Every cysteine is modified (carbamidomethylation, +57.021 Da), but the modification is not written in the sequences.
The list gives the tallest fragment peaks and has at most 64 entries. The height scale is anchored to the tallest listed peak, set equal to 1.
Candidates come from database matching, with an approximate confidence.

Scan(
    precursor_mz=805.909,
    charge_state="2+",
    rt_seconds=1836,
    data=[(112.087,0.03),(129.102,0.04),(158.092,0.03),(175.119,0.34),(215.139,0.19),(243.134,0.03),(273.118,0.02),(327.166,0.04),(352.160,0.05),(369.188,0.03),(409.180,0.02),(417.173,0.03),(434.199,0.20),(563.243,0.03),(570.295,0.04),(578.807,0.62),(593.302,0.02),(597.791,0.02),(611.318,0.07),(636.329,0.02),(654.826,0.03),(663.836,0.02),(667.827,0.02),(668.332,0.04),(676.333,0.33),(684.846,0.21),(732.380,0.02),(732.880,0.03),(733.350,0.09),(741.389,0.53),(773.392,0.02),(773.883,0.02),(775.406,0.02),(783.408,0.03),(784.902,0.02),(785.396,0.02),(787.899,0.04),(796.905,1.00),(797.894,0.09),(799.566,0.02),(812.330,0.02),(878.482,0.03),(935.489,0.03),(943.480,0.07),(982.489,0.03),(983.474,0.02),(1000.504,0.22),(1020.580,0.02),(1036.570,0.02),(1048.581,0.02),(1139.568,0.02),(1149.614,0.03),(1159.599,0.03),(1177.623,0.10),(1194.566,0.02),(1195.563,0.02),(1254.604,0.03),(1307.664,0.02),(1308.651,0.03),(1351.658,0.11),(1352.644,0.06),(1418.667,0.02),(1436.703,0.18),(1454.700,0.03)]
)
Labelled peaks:
| m/z | ion |
|---|---|
| 175.119 | y1+ |
| 434.199 | y4+ |
| 563.243 | y5+ |
| 676.333 | y6+ |
| 733.350 | y7+ |
| 943.480 | y9+ |
| 1000.504 | y10+ |
| 578.807 | y11++ |
| 684.846 | y13++ |
| 741.389 | y14++ |
| 243.134 | b2+ |
| 611.318 | b5+ |
| 668.332 | b6+ |
| 878.482 | b8+ |
| 935.489 | b9+ |
| 1048.581 | b10+ |
| 1177.623 | b11+ |
| 1436.703 | b14+ |
| 158.092 | y1-NH3+ |
| 273.118 | y2-NH3+ |
| 417.173 | y4-NH3+ |
| 982.489 | y10-H2O+ |
| 983.474 | y10-NH3+ |
| 1139.568 | y11-NH3+ |
| 570.295 | y11-NH3++ |
| 1254.604 | y12-NH3+ |
| 1351.658 | y13-NH3+ |
| 732.380 | y14-H2O++ |
| 732.880 | y14-NH3++ |
| 593.302 | b5-H2O+ |
| 1159.599 | b11-H2O+ |
| 215.139 | a2+ |
| 1020.580 | a10+ |
| 796.905 | parent-H2O++ |
| 369.188 | int. PDR |
| 112.087 | imm. R-NH3 |
Interpretation: EIPDRGPLGLESGDR, probability 99%
Modified residues: none
Theoretical neutral mass: 1609.8060 Da
Share of listed intensity explained: 86%
Backbone bonds with an ion: 10 of 14
Measured neutral mass: 1609.803 Da
Order not shown by the fragments: P3-D4, P7-L8, S12-D14

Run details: Sample conditions: run type: standard. Fragmentation was done with HCD. Sample: chemically synthesised peptides.